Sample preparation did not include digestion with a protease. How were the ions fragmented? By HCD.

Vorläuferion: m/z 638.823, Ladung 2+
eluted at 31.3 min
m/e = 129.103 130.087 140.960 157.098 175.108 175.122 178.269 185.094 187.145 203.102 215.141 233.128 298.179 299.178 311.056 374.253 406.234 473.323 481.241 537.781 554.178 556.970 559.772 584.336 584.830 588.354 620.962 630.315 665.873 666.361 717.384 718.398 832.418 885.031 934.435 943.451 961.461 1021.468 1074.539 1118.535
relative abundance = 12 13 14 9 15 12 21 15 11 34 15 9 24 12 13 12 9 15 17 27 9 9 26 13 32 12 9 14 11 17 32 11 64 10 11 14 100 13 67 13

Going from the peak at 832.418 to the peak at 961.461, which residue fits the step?
The separation is 129.043, consistent with glutamate (E) at residue mass 129.043.

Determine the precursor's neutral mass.
It comes to 1275.631 Da, via (m/z − 1.00728) × 2.

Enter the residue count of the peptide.
Length: 11 residues.

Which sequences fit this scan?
{"TTIEDEDVKAR": "very strong"}

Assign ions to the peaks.
* 961.461 = y8
* 1074.539 = y9
* 832.418 = y7
* 203.102 = b2
* 717.384 = y6
* 537.781 = y9^2
* 298.179 = b3-18
* 481.241 = y8^2
* 175.108 = a2
* 185.094 = b2-18
* 473.323 = y4
* 215.141 = internal TI
* 943.451 = y8-18
* 630.315 = precursor-17^2
* 175.122 = y1
* 374.253 = y3
* 588.354 = y5
* 187.145 = internal TI-28

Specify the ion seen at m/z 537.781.
The peak at m/z 537.781 comes from y9^2, that is, the last 9 residues (IEDEDVKAR), charge 2+.

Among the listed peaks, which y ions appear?
y1, y3, y4, y5, y6, y7, y8 and y9.

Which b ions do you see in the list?
b2.

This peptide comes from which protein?
Calcium/calmodulin-dependent protein kinase type II subunit delta (CAMK2D, Q13557), residues 336 to 346.